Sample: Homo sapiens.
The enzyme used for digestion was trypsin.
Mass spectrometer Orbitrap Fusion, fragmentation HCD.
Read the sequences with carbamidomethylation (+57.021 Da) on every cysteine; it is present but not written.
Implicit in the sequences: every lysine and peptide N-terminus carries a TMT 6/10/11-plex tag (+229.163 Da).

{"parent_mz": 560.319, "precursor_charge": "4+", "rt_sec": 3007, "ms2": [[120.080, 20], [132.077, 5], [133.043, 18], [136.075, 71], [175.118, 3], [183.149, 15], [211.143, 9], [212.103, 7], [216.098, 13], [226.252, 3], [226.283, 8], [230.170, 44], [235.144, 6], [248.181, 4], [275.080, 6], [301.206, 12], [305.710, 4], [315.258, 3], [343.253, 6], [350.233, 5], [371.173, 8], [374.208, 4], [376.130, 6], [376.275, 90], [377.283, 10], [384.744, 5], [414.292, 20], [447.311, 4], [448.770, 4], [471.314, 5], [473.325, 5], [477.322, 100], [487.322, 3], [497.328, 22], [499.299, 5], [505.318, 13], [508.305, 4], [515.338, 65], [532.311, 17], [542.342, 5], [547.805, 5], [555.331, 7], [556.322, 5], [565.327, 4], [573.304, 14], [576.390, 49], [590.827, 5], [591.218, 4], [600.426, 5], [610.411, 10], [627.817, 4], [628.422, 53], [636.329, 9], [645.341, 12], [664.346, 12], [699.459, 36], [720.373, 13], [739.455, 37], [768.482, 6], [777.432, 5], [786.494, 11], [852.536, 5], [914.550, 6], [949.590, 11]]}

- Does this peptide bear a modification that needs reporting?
  No, none.

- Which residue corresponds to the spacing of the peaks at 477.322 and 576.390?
  A difference of 99.068 is observed; it matches valine (V), residue mass 99.068.

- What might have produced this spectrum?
  AITIASQTNCPLYVTK
Posterior probability: 99%
Next best: none found

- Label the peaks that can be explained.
  477.32,y(2)
376.28,y(1)
136.08,Y immonium
515.34,b(3)
628.42,b(4)
576.39,y(3)
230.17,cleaved tag
739.46,y(4)
699.46,b(5)
497.33,b(3)-H2O
414.29,b(2)
133.04,C(cam) immonium
183.15,PL-CO internal
216.10,SQ internal
301.21,b(1)
949.59,y(6)
786.49,b(6)
610.41,b(4)-H2O
211.14,PL internal
371.17,CPL internal
914.55,b(7)
768.48,b(6)-H2O
275.08,NC internal
376.13,TNC internal
600.43,a(4)
852.54,y(5)
374.21,PLY internal

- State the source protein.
  Dihydropyrimidinase-related protein 3 (DPYSL3, Q14195), residues 239 to 254.

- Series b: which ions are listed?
  b1, b2, b3, b4, b5, b6 and b7.

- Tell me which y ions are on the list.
  y1, y2, y3, y4, y5 and y6.